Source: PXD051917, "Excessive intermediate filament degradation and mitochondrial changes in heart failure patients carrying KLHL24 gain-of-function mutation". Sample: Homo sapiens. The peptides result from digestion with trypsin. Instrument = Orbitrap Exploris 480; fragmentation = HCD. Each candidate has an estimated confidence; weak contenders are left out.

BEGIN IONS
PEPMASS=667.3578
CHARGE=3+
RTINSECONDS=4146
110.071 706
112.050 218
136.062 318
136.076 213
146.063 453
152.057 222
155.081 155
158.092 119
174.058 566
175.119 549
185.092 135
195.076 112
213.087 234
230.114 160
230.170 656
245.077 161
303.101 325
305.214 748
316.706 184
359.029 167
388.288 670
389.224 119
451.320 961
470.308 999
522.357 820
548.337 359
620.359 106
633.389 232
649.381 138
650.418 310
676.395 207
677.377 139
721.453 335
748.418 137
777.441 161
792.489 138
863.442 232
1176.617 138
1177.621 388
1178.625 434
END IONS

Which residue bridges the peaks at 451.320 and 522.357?
The gap is 71.037, which matches alanine (A), residue mass 71.037.

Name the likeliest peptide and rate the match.
[Acetyl]-METQK[TMTpro]DEAAQAK[TMTpro]
Reliability: firm, 99%

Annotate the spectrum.
146.063 -> a1 | 174.058 -> b1 | 303.101 -> b2 | 305.214 -> intact tag | 451.320 -> y1 | 522.357 -> y2 | 633.389 -> y3-NH3 | 650.418 -> y3 | 676.395 -> internal-QK[TMTpro]D | 677.377 -> internal-K[TMTpro]DE | 721.453 -> y4 | 777.441 -> internal-TQK[TMTpro]D | 792.489 -> y5
Probably mixed in: [TMTpro]-SLDQDPVVR (2+), giving 175.119 -> y1 | 470.308 -> y4 | 620.359 -> b3 | 748.418 -> b4 | 863.442 -> b5